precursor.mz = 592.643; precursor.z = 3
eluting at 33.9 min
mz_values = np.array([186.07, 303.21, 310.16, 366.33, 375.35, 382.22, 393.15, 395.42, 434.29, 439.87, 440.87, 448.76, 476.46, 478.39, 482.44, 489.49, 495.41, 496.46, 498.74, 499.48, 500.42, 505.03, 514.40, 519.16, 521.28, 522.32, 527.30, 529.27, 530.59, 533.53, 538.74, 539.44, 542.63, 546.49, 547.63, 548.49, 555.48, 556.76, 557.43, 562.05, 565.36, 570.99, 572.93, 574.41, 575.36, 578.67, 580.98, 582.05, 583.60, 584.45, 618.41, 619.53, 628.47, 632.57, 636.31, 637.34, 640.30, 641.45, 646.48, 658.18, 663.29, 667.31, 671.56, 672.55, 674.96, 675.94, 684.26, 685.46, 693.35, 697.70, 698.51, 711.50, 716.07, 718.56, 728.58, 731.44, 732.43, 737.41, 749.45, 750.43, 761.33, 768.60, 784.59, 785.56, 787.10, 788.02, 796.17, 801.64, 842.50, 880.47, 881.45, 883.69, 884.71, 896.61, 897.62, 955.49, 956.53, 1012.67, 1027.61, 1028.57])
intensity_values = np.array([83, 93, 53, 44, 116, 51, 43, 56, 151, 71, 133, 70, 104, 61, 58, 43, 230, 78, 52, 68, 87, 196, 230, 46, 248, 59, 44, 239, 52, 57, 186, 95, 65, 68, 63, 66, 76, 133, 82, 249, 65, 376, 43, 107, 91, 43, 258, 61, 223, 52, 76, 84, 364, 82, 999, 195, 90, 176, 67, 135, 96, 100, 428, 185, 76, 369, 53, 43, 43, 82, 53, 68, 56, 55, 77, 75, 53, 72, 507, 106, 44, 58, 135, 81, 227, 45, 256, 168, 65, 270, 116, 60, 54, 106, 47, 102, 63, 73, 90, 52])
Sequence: GKPVITATQMLDSMQR (confidence 99%)
Mods: none
Elemental formula: C74H130N22O24S2
Matched intensity: 51%
Bond coverage: 12 of 15
Protein match: Pyruvate kinase (pyk, P80885)
Position in protein: 271-286
Organism: Bacillus subtilis
Measured neutral mass: 1774.907 Da
Residues the ladder does not order: G1-K2, P3-V4, T6-A7
Marked peaks: {"y5": 636.31, "y6": 749.45, "b11^2+": 570.99, "b12^2+": 628.47, "y7": 880.47, "y14^2+": 796.17, "b11-H2O^2+": 562.05, "y4": 521.28, "b10^2+": 514.40, "b5": 495.41, "y14-H2O^2+": 787.10, "y8^2+": 505.03, "y5 M+1": 637.34, "y11^2+": 641.45, "b15^2+": 801.64, "y3": 434.29, "y7 M+1": 881.45, "y6^2+": 375.35, "b9": 896.61, "y6 M+1": 750.43, "y2": 303.21, "b10": 1027.61, "b12-H2O^2+": 619.53, "b2": 186.07, "b5 M+1": 496.46, "y9^2+": 555.48, "y6-H2O": 731.44, "b14^2+": 737.41, "b5-NH3": 478.39, "y4 M+1": 522.32, "b8": 768.60, "b10 M+1": 1028.57, "b4": 382.22, "b9 M+1": 897.62}

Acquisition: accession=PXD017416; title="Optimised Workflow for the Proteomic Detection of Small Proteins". Species sampled: Bacillus subtilis subsp. subtilis str. 168. Experimental condition: strain: 168 trp+; material: cells (intracellular proteins); extract: Arg-C digest; method: LTQ Orbitrap Elite, CID. The fragments were produced by CID. MS2 resolution: low (0.5 m/z tolerance).